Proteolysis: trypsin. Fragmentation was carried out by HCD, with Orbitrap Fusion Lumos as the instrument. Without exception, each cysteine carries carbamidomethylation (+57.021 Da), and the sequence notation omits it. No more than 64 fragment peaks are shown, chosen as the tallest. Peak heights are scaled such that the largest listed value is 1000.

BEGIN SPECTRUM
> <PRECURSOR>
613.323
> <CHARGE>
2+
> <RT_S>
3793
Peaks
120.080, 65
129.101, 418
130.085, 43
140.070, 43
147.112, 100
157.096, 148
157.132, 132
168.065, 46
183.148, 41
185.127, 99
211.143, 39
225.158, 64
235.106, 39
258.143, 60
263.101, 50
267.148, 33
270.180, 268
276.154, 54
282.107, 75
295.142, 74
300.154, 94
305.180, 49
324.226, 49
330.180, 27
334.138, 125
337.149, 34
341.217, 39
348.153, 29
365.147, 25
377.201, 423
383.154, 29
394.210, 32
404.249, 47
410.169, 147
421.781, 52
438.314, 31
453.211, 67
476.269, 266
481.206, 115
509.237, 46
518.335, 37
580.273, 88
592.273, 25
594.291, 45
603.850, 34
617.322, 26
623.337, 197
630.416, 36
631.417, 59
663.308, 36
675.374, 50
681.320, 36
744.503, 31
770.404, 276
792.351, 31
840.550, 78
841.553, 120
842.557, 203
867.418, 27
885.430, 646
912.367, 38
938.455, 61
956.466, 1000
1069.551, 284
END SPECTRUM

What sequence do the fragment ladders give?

The precursor at m/z 613.323 with charge 2+ has a neutral mass of 1224.631 Da.

Beginning at water plus a proton (19.018), read the y ions from the C-terminus:
y1 147.112: +128.094 = K
y2 276.154: +129.042 = E
y3 377.201: +101.047 = T
y4 476.269: +99.068 = V
y5 623.337: +147.068 = F
y6 770.404: +147.067 = F
y7 885.430: +115.026 = D
y8 956.466: +71.036 = A
y9 1069.551: +113.085 = L/I
Step from the last y ion to MH+: 156.09 = a gap consistent with R, or G + V

Beginning at a proton (1.007), read the b ions from the N-terminus:
b ion 157.096: +156.089 = a gap consistent with R, or G + V
b ion 270.180: +113.084 = L/I
b ion 341.217: +71.037 = A

So far the sequence reads [gap 156.089]LADFFVTEK, with masses in place of the unread parts. L stands for leucine or isoleucine, which have the same mass.

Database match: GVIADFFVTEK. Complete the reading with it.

- GV: calculated 156.090, observed 156.089
Peptide mass: 1224.639 Da (calculated).

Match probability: 99%
Labelled peaks: 956.466 (y8) | 885.430 (y7) | 377.201 (y3) | 129.101 (a2) | 1069.551 (y9) | 770.404 (y6) | 270.180 (b3) | 476.269 (y4) | 623.337 (y5) | 157.096 (b2) | 410.169 (DFF internal) | 157.132 (IA-28 internal) | 334.138 (ADF internal) | 481.206 (ADFF internal) | 147.112 (y1) | 185.127 (IA internal) | 300.154 (IAD internal) | 295.142 (FF internal) | 120.080 (imm. F) | 938.455 (y8-18) | 258.143 (y2-18) | 276.154 (y2) | 263.101 (DF internal) | 509.237 (DFFV internal) | 130.085 (y1-17) | 235.106 (DF-28 internal) | 341.217 (b4) | 267.148 (FF-28 internal) | 394.210 (FFV internal) | 867.418 (y7-18)